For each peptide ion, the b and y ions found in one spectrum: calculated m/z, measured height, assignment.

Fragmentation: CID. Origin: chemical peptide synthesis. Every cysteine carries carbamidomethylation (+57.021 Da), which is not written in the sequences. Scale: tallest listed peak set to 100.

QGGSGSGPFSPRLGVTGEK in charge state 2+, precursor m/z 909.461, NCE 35
x=276.155 | I=2 | ann=y2
x=330.141 | I=2 | ann=b4
x=333.177 | I=7 | ann=y3
x=387.162 | I=3 | ann=b5
x=434.225 | I=15 | ann=y4
x=474.194 | I=2 | ann=b6
x=478.780 | I=1 | ann=y9++
x=522.296 | I=2 | ann=y10++
x=531.216 | I=3 | ann=b7
x=533.293 | I=6 | ann=y5
x=558.265 | I=1 | ann=b12++
x=590.314 | I=13 | ann=y6
x=628.269 | I=3 | ann=b8
x=643.318 | I=2 | ann=b14++
x=644.356 | I=14 | ann=y12++
x=672.867 | I=24 | ann=y13++
x=692.852 | I=2 | ann=b15++
x=703.398 | I=10 | ann=y7
x=716.383 | I=16 | ann=y14++
x=743.376 | I=4 | ann=b16++
x=744.894 | I=20 | ann=y15++
x=771.887 | I=5 | ann=b17++
x=775.337 | I=8 | ann=b9
x=788.410 | I=17 | ann=y16++
x=816.921 | I=52 | ann=y17++
x=836.408 | I=78 | ann=b18++
x=845.431 | I=45 | ann=y18++
x=859.500 | I=11 | ann=y8
x=862.369 | I=13 | ann=b10
x=956.552 | I=100 | ann=y9
x=959.422 | I=3 | ann=b11
x=1043.584 | I=67 | ann=y10
x=1115.523 | I=6 | ann=b12
x=1190.653 | I=5 | ann=y11
x=1228.607 | I=9 | ann=b13
x=1285.628 | I=5 | ann=b14
x=1287.706 | I=35 | ann=y12
x=1344.727 | I=30 | ann=y13
x=1384.697 | I=11 | ann=b15
x=1431.759 | I=12 | ann=y14
x=1485.745 | I=7 | ann=b16
x=1488.781 | I=7 | ann=y15
x=1542.766 | I=3 | ann=b17
x=1575.812 | I=4 | ann=y16
x=1632.834 | I=1 | ann=y17
x=1671.808 | I=3 | ann=b18
x=1689.855 | I=1 | ann=y18

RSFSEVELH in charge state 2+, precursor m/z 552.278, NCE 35
x=156.077 | I=7 | ann=y1
x=244.140 | I=1 | ann=b2
x=249.140 | I=1 | ann=y4++
x=269.161 | I=26 | ann=y2
x=304.145 | I=1 | ann=b5++
x=353.680 | I=1 | ann=b6++
x=357.177 | I=1 | ann=y6++
x=391.209 | I=1 | ann=b3
x=398.203 | I=4 | ann=y3
x=418.201 | I=2 | ann=b7++
x=474.743 | I=1 | ann=b8++
x=478.241 | I=1 | ann=b4
x=497.272 | I=7 | ann=y4
x=607.283 | I=15 | ann=b5
x=626.314 | I=1 | ann=y5
x=706.352 | I=14 | ann=b6
x=713.346 | I=1 | ann=y6
x=835.394 | I=75 | ann=b7
x=860.415 | I=1 | ann=y7
x=947.447 | I=4 | ann=y8
x=948.479 | I=100 | ann=b8

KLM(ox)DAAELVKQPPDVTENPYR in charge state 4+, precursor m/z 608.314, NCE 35
x=175.119 | I=1 | ann=y1
x=195.114 | I=1 | ann=b3++
x=218.121 | I=5 | ann=y3++
x=242.186 | I=1 | ann=b2
x=252.628 | I=1 | ann=b4++
x=275.143 | I=5 | ann=y4++
x=288.147 | I=4 | ann=b5++
x=338.182 | I=4 | ann=y2
x=339.664 | I=10 | ann=y5++
x=388.186 | I=2 | ann=b7++
x=389.222 | I=2 | ann=b3
x=390.188 | I=25 | ann=y6++
x=415.229 | I=2 | ann=b11+++
x=435.235 | I=55 | ann=y3
x=439.722 | I=10 | ann=y7++
x=444.728 | I=12 | ann=b8++
x=447.580 | I=1 | ann=b12+++
x=479.931 | I=4 | ann=b13+++
x=494.263 | I=21 | ann=b9++
x=497.235 | I=2 | ann=y8++
x=504.249 | I=5 | ann=b4
x=518.273 | I=18 | ann=b14+++
x=549.278 | I=97 | ann=y4
x=551.296 | I=41 | ann=b15+++
x=552.630 | I=7 | ann=y14+++
x=558.310 | I=17 | ann=b10++
x=575.286 | I=8 | ann=b5
x=584.978 | I=95 | ann=b16+++
x=594.288 | I=14 | ann=y10++
x=595.644 | I=6 | ann=y15+++
x=619.323 | I=2 | ann=y16+++
x=622.339 | I=80 | ann=b11++
x=627.992 | I=15 | ann=b17+++
x=643.002 | I=2 | ann=y17+++
x=646.323 | I=7 | ann=b6
x=658.318 | I=5 | ann=y11++
x=666.007 | I=33 | ann=b18+++
x=670.866 | I=7 | ann=b12++
x=678.321 | I=38 | ann=y5
x=681.344 | I=4 | ann=y18+++
x=719.392 | I=2 | ann=b13++
x=722.365 | I=11 | ann=y12++
x=730.356 | I=4 | ann=y19+++
x=752.712 | I=5 | ann=b20+++
x=768.051 | I=13 | ann=y20+++
x=771.899 | I=9 | ann=y13++
x=775.365 | I=17 | ann=b7
x=776.906 | I=57 | ann=b14++
x=779.368 | I=37 | ann=y6
x=826.440 | I=100 | ann=b15++
x=828.441 | I=7 | ann=y14++
x=876.964 | I=41 | ann=b16++
x=878.437 | I=23 | ann=y7
x=888.450 | I=10 | ann=b8
x=928.481 | I=2 | ann=y16++
x=941.485 | I=11 | ann=b17++
x=987.518 | I=13 | ann=b9
x=993.464 | I=2 | ann=y8
x=998.506 | I=5 | ann=b18++
x=1021.513 | I=1 | ann=y18++
x=1115.613 | I=4 | ann=b10
x=1151.573 | I=1 | ann=y20++
x=1243.672 | I=1 | ann=b11

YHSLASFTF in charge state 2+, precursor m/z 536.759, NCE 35
x=166.086 | I=29 | ann=y1
x=251.126 | I=1 | ann=b4++
x=267.134 | I=47 | ann=y2
x=301.130 | I=9 | ann=b2
x=330.161 | I=1 | ann=b6++
x=388.162 | I=2 | ann=b3
x=403.695 | I=3 | ann=b7++
x=414.202 | I=17 | ann=y3
x=454.219 | I=74 | ann=b8++
x=501.234 | I=18 | ann=y4
x=501.246 | I=18 | ann=b4
x=572.271 | I=34 | ann=y5
x=572.283 | I=34 | ann=b5
x=659.315 | I=25 | ann=b6
x=685.356 | I=1 | ann=y6
x=772.388 | I=2 | ann=y7
x=806.383 | I=60 | ann=b7
x=907.431 | I=100 | ann=b8

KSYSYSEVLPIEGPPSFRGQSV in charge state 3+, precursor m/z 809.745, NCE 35
x=233.618 | I=1 | ann=b4++
x=315.150 | I=2 | ann=b5++
x=333.177 | I=1 | ann=y3
x=347.188 | I=1 | ann=y6++
x=379.198 | I=4 | ann=b3
x=390.198 | I=4 | ann=y4
x=423.187 | I=7 | ann=b7++
x=439.230 | I=4 | ann=y8++
x=466.230 | I=4 | ann=b4
x=487.756 | I=62 | ann=y9++
x=516.267 | I=29 | ann=y10++
x=529.264 | I=6 | ann=b9++
x=546.299 | I=9 | ann=y5
x=577.790 | I=5 | ann=b10++
x=580.788 | I=15 | ann=y11++
x=629.293 | I=12 | ann=b5
x=634.332 | I=8 | ann=b11++
x=637.330 | I=7 | ann=y12++
x=685.857 | I=100 | ann=y13++
x=693.368 | I=45 | ann=y6
x=698.853 | I=19 | ann=b12++
x=716.325 | I=8 | ann=b6
x=727.364 | I=25 | ann=b13++
x=742.399 | I=49 | ann=y14++
x=775.891 | I=18 | ann=b14++
x=780.400 | I=32 | ann=y7
x=824.417 | I=2 | ann=b15++
x=845.368 | I=8 | ann=b7
x=856.454 | I=5 | ann=y16++
x=867.933 | I=4 | ann=b16++
x=877.453 | I=18 | ann=y8
x=941.467 | I=8 | ann=b17++
x=944.436 | I=20 | ann=b8
x=974.505 | I=34 | ann=y9
x=981.502 | I=3 | ann=y18++
x=1025.018 | I=3 | ann=y19++
x=1031.527 | I=26 | ann=y10
x=1048.028 | I=12 | ann=b19++
x=1057.520 | I=50 | ann=b9
x=1112.058 | I=42 | ann=b20++
x=1154.573 | I=8 | ann=b10
x=1155.574 | I=12 | ann=b21++
x=1160.569 | I=6 | ann=y11
x=1267.657 | I=11 | ann=b11
x=1273.654 | I=3 | ann=y12
x=1370.706 | I=5 | ann=y13
x=1396.699 | I=9 | ann=b12
x=1453.721 | I=15 | ann=b13
x=1483.790 | I=1 | ann=y14
x=1881.927 | I=1 | ann=b17

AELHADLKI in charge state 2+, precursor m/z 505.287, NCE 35
x=201.087 | I=9 | ann=b2
x=226.119 | I=1 | ann=b4++
x=260.197 | I=12 | ann=y2
x=280.176 | I=1 | ann=y5++
x=314.171 | I=2 | ann=b3
x=319.151 | I=1 | ann=b6++
x=348.706 | I=11 | ann=y6++
x=373.281 | I=61 | ann=y3
x=375.693 | I=1 | ann=b7++
x=405.248 | I=26 | ann=y7++
x=439.740 | I=40 | ann=b8++
x=451.230 | I=12 | ann=b4
x=469.769 | I=5 | ann=y8++
x=488.308 | I=8 | ann=y4
x=522.267 | I=5 | ann=b5
x=559.345 | I=14 | ann=y5
x=637.294 | I=100 | ann=b6
x=696.404 | I=18 | ann=y6
x=750.378 | I=61 | ann=b7
x=809.488 | I=8 | ann=y7
x=878.473 | I=12 | ann=b8
x=938.531 | I=1 | ann=y8

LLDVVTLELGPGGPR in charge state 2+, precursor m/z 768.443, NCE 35
x=227.175 | I=1 | ann=b2
x=272.172 | I=2 | ann=y2
x=329.193 | I=8 | ann=y3
x=342.202 | I=3 | ann=b3
x=386.215 | I=1 | ann=y4
x=441.271 | I=3 | ann=b4
x=448.253 | I=1 | ann=y9++
x=483.267 | I=87 | ann=y5
x=540.289 | I=100 | ann=y6
x=540.339 | I=100 | ann=b5
x=641.387 | I=7 | ann=b6
x=653.373 | I=23 | ann=y7
x=655.359 | I=3 | ann=y13++
x=754.471 | I=14 | ann=b7
x=782.416 | I=32 | ann=y8
x=883.513 | I=21 | ann=b8
x=895.500 | I=10 | ann=y9
x=996.547 | I=71 | ann=y10
x=996.598 | I=71 | ann=b9
x=1053.619 | I=58 | ann=b10
x=1095.616 | I=9 | ann=y11
x=1150.672 | I=1 | ann=b11
x=1194.684 | I=1 | ann=y12
x=1207.693 | I=12 | ann=b12
x=1264.715 | I=4 | ann=b13
x=1309.711 | I=1 | ann=y13
x=1361.767 | I=1 | ann=b14

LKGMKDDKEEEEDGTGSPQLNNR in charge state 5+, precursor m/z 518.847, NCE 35
x=175.119 | I=3 | ann=y1
x=186.786 | I=1 | ann=b5+++
x=202.106 | I=1 | ann=y3++
x=225.128 | I=1 | ann=b6+++
x=242.186 | I=2 | ann=b2
x=258.648 | I=8 | ann=y4++
x=279.675 | I=1 | ann=b5++
x=289.162 | I=6 | ann=y2
x=299.208 | I=1 | ann=b3
x=306.169 | I=1 | ann=b8+++
x=322.677 | I=1 | ann=y5++
x=337.189 | I=2 | ann=b6++
x=349.183 | I=1 | ann=b9+++
x=371.204 | I=100 | ann=y6++
x=392.197 | I=1 | ann=b10+++
x=394.702 | I=1 | ann=b7++
x=403.205 | I=63 | ann=y3
x=414.720 | I=2 | ann=y7++
x=430.248 | I=1 | ann=b4
x=435.211 | I=5 | ann=b11+++
x=443.230 | I=1 | ann=y8++
x=458.750 | I=4 | ann=b8++
x=493.754 | I=2 | ann=y9++
x=516.289 | I=1 | ann=y4
x=516.568 | I=1 | ann=b13+++
x=522.265 | I=1 | ann=y10++
x=523.271 | I=1 | ann=b9++
x=535.575 | I=2 | ann=b14+++
x=558.343 | I=1 | ann=b5
x=569.258 | I=5 | ann=b15+++
x=579.779 | I=13 | ann=y11++
x=588.265 | I=17 | ann=b16+++
x=601.610 | I=3 | ann=y16+++
x=644.300 | I=64 | ann=y12++
x=644.347 | I=64 | ann=y5
x=649.626 | I=14 | ann=b18+++
x=652.314 | I=3 | ann=b11++
x=678.294 | I=1 | ann=y18+++
x=708.821 | I=1 | ann=y13++
x=716.835 | I=4 | ann=b12++
x=730.007 | I=3 | ann=b20+++
x=741.400 | I=4 | ann=y6
x=774.348 | I=3 | ann=b13++
x=788.397 | I=1 | ann=b7
x=802.859 | I=2 | ann=b14++
x=806.036 | I=1 | ann=b22+++
x=826.378 | I=1 | ann=y22+++
x=828.432 | I=1 | ann=y7
x=853.383 | I=3 | ann=b15++
x=881.894 | I=16 | ann=b16++
x=885.454 | I=1 | ann=y8
x=916.492 | I=5 | ann=b8
x=925.410 | I=8 | ann=b17++
x=973.936 | I=1 | ann=b18++
x=986.501 | I=1 | ann=y9
x=1037.965 | I=1 | ann=b19++
x=1043.523 | I=1 | ann=y10

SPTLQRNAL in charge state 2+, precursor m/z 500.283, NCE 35
x=185.092 | I=6 | ann=b2
x=203.139 | I=5 | ann=y2
x=237.145 | I=1 | ann=y4++
x=286.140 | I=5 | ann=b3
x=301.174 | I=1 | ann=y5++
x=317.182 | I=4 | ann=y3
x=342.195 | I=6 | ann=b6++
x=357.716 | I=3 | ann=y6++
x=399.217 | I=52 | ann=b7++
x=399.224 | I=52 | ann=b4
x=408.240 | I=16 | ann=y7++
x=434.735 | I=100 | ann=b8++
x=456.767 | I=21 | ann=y8++
x=473.283 | I=23 | ann=y4
x=527.282 | I=6 | ann=b5
x=601.342 | I=52 | ann=y5
x=683.383 | I=8 | ann=b6
x=714.426 | I=19 | ann=y6
x=797.426 | I=9 | ann=b7
x=815.473 | I=19 | ann=y7
x=868.464 | I=10 | ann=b8
x=912.526 | I=1 | ann=y8

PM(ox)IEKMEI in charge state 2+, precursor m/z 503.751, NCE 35
x=245.095 | I=42 | ann=b2
x=261.145 | I=21 | ann=y2
x=308.162 | I=2 | ann=b5++
x=325.165 | I=1 | ann=y5++
x=358.180 | I=18 | ann=b3
x=392.185 | I=10 | ann=y3
x=438.204 | I=100 | ann=b7++
x=455.225 | I=8 | ann=y7++
x=487.222 | I=37 | ann=b4
x=520.280 | I=10 | ann=y4
x=615.317 | I=18 | ann=b5
x=649.323 | I=23 | ann=y5
x=746.358 | I=26 | ann=b6
x=762.407 | I=75 | ann=y6
x=875.400 | I=26 | ann=b7
x=909.442 | I=15 | ann=y7

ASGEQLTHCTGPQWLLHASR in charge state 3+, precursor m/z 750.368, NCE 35
x=216.098 | I=1 | ann=b3
x=235.627 | I=5 | ann=y4++
x=262.151 | I=6 | ann=y2
x=292.169 | I=3 | ann=y5++
x=333.188 | I=19 | ann=y3
x=345.140 | I=6 | ann=b4
x=348.711 | I=7 | ann=y6++
x=441.751 | I=10 | ann=y7++
x=470.247 | I=53 | ann=y4
x=473.199 | I=10 | ann=b5
x=543.238 | I=6 | ann=b10++
x=554.307 | I=26 | ann=y9++
x=583.331 | I=100 | ann=y5
x=586.283 | I=14 | ann=b6
x=620.275 | I=11 | ann=b12++
x=633.341 | I=19 | ann=y11++
x=684.304 | I=23 | ann=b13++
x=687.331 | I=16 | ann=b7
x=696.415 | I=56 | ann=y6
x=713.356 | I=32 | ann=y12++
x=777.344 | I=32 | ann=b14++
x=781.886 | I=38 | ann=y13++
x=824.390 | I=20 | ann=b8
x=832.410 | I=54 | ann=y14++
x=833.886 | I=23 | ann=b15++
x=882.494 | I=48 | ann=y7
x=888.952 | I=32 | ann=y15++
x=890.428 | I=15 | ann=b16++
x=958.957 | I=21 | ann=b17++
x=984.420 | I=11 | ann=b9
x=994.476 | I=18 | ann=b18++
x=1010.553 | I=20 | ann=y8
x=1037.992 | I=9 | ann=b19++
x=1046.013 | I=11 | ann=y18++
x=1085.468 | I=11 | ann=b10
x=1089.529 | I=7 | ann=y19++
x=1107.606 | I=8 | ann=y9
x=1142.490 | I=25 | ann=b11
x=1164.627 | I=7 | ann=y10
x=1239.542 | I=4 | ann=b12
x=1265.675 | I=3 | ann=y11
x=1367.601 | I=11 | ann=b13
x=1425.706 | I=2 | ann=y12
x=1553.680 | I=1 | ann=b14
x=1663.812 | I=1 | ann=y14
x=1666.764 | I=1 | ann=b15

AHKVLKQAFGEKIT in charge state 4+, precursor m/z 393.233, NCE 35
x=120.066 | I=9 | ann=y1
x=146.094 | I=1 | ann=b4+++
x=169.103 | I=1 | ann=b3++
x=181.126 | I=1 | ann=y3++
x=209.103 | I=10 | ann=b2
x=218.637 | I=2 | ann=b4++
x=233.150 | I=1 | ann=y2
x=245.647 | I=1 | ann=y4++
x=269.173 | I=1 | ann=b7+++
x=274.158 | I=11 | ann=y5++
x=275.179 | I=4 | ann=b5++
x=292.852 | I=2 | ann=b8+++
x=339.227 | I=4 | ann=b6++
x=341.875 | I=100 | ann=b9+++
x=347.692 | I=9 | ann=y6++
x=360.882 | I=17 | ann=b10+++
x=361.245 | I=17 | ann=y3
x=378.889 | I=1 | ann=y10+++
x=383.211 | I=2 | ann=y7++
x=403.256 | I=4 | ann=b7++
x=403.896 | I=3 | ann=b11+++
x=411.912 | I=2 | ann=y11+++
x=436.267 | I=2 | ann=b4
x=438.774 | I=19 | ann=b8++
x=446.594 | I=6 | ann=b12+++
x=447.240 | I=7 | ann=y8++
x=454.610 | I=10 | ann=y12+++
x=484.289 | I=86 | ann=b13+++
x=490.287 | I=18 | ann=y4
x=500.296 | I=23 | ann=y13+++
x=511.287 | I=3 | ann=y9++
x=512.309 | I=26 | ann=b9++
x=540.819 | I=3 | ann=b10++
x=547.309 | I=99 | ann=y5
x=549.351 | I=8 | ann=b5
x=567.830 | I=4 | ann=y10++
x=605.341 | I=9 | ann=b11++
x=617.364 | I=1 | ann=y11++
x=669.388 | I=20 | ann=b12++
x=677.446 | I=1 | ann=b6
x=681.411 | I=1 | ann=y12++
x=694.377 | I=3 | ann=y6
x=765.414 | I=1 | ann=y7
x=805.504 | I=1 | ann=b7
x=876.541 | I=1 | ann=b8
x=893.473 | I=1 | ann=y8
x=1023.610 | I=1 | ann=b9
x=1209.674 | I=1 | ann=b11